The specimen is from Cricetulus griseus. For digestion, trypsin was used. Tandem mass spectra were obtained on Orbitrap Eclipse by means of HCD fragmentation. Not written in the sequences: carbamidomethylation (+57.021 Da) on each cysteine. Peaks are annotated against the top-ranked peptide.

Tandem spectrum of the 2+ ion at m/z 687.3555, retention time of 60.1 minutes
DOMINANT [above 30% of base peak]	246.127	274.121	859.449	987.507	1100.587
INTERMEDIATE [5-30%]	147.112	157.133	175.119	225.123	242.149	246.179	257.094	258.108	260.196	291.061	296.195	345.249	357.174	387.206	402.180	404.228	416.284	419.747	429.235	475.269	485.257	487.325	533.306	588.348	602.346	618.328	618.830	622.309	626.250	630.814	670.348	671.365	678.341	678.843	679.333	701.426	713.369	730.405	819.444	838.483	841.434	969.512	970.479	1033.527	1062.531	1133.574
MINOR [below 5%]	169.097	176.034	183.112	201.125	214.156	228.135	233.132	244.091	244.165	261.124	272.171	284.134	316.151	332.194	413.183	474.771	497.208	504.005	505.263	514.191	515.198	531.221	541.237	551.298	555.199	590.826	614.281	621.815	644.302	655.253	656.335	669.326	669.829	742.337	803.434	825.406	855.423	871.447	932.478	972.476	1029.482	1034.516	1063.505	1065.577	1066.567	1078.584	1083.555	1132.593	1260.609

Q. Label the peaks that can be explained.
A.
147.112,y_1
214.156,internal LQ-CO
242.149,internal LQ
244.091,internal QD
246.127,a_2
246.179,y_2
258.108,internal QE
274.121,b_2
345.249,y_3
357.174,internal DAAV
387.206,b_3
402.180,internal CLQ
416.284,y_4
485.257,y_9-H2O 2+
487.325,y_5
531.221,internal CLQE
602.346,y_6
621.815,y_11-H2O 2+
622.309,y_11-NH3 2+
630.814,y_11 2+
644.302,b_5
678.341,p-H2O 2+
678.843,p-NH3 2+
730.405,y_7
841.434,y_8-H2O
859.449,y_8
969.512,y_9-H2O
970.479,y_9-NH3
987.507,y_9
1083.555,y_10-NH3
1100.587,y_10
1260.609,y_11

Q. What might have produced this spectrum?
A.
1. LCLQEQDAAVVK - 0.99

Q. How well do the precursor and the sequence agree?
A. Referenced to the computed m/z of 687.3583, the error is -4.1 ppm.

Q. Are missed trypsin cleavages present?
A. None.